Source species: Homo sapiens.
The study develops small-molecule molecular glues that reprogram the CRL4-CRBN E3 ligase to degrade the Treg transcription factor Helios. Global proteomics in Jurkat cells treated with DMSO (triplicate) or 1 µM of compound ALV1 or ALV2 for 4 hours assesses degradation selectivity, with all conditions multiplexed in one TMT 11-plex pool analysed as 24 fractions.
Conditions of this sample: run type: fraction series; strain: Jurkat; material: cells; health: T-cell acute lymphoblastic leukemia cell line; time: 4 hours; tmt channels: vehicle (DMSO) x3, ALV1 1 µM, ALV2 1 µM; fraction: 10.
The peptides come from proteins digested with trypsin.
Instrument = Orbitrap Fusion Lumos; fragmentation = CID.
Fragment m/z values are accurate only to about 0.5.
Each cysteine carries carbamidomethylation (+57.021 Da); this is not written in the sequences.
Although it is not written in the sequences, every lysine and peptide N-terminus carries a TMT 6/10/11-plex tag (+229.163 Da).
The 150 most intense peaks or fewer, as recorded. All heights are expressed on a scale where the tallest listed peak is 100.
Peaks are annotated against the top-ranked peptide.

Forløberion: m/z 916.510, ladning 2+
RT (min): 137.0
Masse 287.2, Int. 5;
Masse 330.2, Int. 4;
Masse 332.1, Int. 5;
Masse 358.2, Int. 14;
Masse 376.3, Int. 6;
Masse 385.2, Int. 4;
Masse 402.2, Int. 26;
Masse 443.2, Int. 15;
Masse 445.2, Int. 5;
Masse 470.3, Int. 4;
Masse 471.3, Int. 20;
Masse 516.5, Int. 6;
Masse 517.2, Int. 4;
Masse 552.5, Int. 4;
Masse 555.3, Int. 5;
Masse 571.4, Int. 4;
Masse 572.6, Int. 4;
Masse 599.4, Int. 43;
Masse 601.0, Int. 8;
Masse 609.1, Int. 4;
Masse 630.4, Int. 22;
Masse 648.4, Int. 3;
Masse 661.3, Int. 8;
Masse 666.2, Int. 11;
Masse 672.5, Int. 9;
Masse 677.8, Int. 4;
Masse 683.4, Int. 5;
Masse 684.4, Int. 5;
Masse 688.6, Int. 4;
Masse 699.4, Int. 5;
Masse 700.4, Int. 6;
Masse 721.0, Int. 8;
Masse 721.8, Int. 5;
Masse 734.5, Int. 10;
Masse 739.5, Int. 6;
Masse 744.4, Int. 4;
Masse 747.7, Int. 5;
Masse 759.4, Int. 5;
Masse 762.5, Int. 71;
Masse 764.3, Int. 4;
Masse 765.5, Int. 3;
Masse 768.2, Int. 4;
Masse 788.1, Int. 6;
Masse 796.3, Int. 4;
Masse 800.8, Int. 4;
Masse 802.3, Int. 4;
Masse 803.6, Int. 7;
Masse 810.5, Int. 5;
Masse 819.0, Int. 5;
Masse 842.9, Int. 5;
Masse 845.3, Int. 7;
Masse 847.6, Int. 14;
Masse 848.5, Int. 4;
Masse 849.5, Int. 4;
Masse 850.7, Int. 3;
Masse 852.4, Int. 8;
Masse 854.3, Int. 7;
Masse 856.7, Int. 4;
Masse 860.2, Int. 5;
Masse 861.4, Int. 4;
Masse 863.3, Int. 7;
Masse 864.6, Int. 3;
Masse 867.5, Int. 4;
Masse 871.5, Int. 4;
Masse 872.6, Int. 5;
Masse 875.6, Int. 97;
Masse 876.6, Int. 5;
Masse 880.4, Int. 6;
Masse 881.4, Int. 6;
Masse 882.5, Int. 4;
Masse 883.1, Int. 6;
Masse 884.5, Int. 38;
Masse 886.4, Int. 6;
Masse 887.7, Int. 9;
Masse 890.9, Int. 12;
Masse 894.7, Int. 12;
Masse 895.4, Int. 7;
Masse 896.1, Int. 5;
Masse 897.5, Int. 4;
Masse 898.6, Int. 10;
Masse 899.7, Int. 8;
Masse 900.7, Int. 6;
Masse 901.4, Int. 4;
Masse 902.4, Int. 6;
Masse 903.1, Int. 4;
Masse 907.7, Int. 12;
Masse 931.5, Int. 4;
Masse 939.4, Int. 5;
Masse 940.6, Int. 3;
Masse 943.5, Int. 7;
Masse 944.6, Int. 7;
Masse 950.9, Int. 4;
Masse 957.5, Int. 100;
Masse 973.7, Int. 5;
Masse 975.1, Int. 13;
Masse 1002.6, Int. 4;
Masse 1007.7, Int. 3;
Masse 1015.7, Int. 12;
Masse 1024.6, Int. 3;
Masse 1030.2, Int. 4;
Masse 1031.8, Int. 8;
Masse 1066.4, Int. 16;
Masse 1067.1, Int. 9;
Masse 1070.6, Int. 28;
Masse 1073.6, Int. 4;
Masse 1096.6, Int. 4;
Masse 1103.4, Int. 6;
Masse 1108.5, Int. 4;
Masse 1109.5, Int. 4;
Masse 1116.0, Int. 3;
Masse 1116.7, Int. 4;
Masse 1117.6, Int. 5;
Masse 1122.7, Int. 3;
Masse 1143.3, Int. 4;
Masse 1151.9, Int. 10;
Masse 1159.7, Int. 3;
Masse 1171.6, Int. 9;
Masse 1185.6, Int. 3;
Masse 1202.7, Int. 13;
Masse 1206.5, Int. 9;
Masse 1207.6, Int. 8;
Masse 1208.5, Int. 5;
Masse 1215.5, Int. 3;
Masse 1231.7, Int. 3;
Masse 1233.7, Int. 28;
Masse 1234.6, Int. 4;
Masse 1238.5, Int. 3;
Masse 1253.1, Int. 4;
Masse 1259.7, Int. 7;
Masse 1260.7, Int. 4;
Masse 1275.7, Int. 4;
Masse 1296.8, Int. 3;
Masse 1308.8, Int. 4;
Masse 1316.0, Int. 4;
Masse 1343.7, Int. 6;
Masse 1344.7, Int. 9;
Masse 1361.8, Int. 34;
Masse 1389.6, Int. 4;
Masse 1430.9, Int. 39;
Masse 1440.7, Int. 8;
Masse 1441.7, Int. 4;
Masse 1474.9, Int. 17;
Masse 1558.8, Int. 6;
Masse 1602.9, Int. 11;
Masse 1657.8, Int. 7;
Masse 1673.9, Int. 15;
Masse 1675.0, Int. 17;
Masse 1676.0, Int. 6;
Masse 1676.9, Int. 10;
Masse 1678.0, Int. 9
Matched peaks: 402.2 = y3, 630.4 = y5, 759.4 = y6, 957.5 = y8, 1070.6 = y9, 1233.7 = y10, 1361.8 = y11, 1474.9 = y12, 287.2 = b1, 358.2 = b2, 471.3 = b3, 599.4 = b4, 762.5 = b5, 875.6 = b6, 1202.7 = b9, 1430.9 = b11, 1558.8 = b12, 385.2 = y3-NH3, 1343.7 = y11-H2O, 1344.7 = y11-NH3, 672.5 = y11-H2O^2+, 443.2 = a3, 571.4 = a4, 734.5 = a5, 847.6 = a6, 907.7 = parent-H2O^2+, 876.6 = b6 isotope, 1234.6 = y10 isotope
What it could be:
- GAIQYIPTELDQVR, very high
Modified residues: only the fixed ones | Matched intensity: 47% | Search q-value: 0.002 | From protein: Eukaryotic translation initiation factor 3 subunit M (EIF3M, Q7L2H7) | Residues: 135-148 | Protein's organism: Homo sapiens